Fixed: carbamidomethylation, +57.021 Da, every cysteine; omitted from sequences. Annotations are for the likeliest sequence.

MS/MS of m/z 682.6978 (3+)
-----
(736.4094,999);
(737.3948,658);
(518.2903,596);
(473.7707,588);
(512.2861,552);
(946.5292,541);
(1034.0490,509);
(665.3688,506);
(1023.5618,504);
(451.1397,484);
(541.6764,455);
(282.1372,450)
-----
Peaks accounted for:
  518.2903 y4
  665.3688 y5 +F
  736.4094 y6 +A
  946.5292 y8 +PI
  473.7707 y8^2
Top hit: SLLDTLQAEEPIAFTLER
Assignment confidence: 60%

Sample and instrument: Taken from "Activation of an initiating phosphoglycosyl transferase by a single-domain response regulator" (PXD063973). Organism: Myxococcus xanthus DK 1622. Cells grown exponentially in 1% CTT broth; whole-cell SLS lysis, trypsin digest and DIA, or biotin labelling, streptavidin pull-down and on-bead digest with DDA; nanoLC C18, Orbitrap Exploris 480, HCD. Recorded for this sample: strain: DK1622 background; material: cells. Digested with trypsin. The spectra come from Orbitrap Exploris 480, and fragmentation was by HCD.